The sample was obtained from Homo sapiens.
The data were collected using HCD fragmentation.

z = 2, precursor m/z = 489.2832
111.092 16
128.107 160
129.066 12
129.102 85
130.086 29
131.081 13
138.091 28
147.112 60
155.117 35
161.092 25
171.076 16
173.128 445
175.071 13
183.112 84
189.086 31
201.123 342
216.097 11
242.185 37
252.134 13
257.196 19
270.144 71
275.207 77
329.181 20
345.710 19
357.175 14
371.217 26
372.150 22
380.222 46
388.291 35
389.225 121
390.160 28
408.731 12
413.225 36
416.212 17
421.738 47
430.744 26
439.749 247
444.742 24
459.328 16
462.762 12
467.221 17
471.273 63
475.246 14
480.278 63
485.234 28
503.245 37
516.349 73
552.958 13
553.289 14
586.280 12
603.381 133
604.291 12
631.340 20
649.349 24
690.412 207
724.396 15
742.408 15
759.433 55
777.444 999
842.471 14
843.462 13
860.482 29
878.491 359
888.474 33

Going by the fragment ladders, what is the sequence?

The 2+ precursor ion, m/z 489.2832, has neutral mass 976.552 Da.

From the C-terminus, the y series, with water plus one proton (19.018) as its origin:
y1 147.112: +128.094 = K
y2 275.207: +128.095 = K
y3 388.291: +113.084 = L/I
y4 459.328: +71.037 = A
y5 516.349: +57.021 = G
y6 603.381: +87.032 = S
y7 690.412: +87.031 = S
y8 777.444: +87.032 = S
y9 878.491: +101.047 = T
Delta mass, final y ion to intact peptide (MH+): 99.07 = V

The peptide that matches is VTSSSGALKK, with a calculated mass of 976.555 Da. Caveat: nothing in these steps tells L from I.

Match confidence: 99%
Assigned peaks:
m/z 777.444: y(8)
m/z 173.128: a(2)
m/z 878.491: y(9)
m/z 201.123: b(2)
m/z 439.749: y(9)^2
m/z 690.412: y(7)
m/z 603.381: y(6)
m/z 389.225: y(8)^2
m/z 129.102: y(1)-18
m/z 183.112: b(2)-18
m/z 275.207: y(2)
m/z 516.349: y(5)
m/z 270.144: b(3)-18
m/z 480.278: p-18^2
m/z 147.112: y(1)
m/z 759.433: y(8)-18
m/z 380.222: y(8)-18^2
m/z 242.185: int LK
m/z 388.291: y(3)
m/z 189.086: int TS
m/z 130.086: y(1)-17
m/z 860.482: y(9)-18
m/z 430.744: y(9)-18^2
m/z 161.092: int TS-28
m/z 329.181: int SGAL
m/z 345.710: y(7)^2
m/z 257.196: y(2)-18
m/z 171.076: int TS-18
m/z 459.328: y(4)
m/z 357.175: b(4)-18
m/z 175.071: int SS
m/z 129.066: int GA
m/z 216.097: int SGA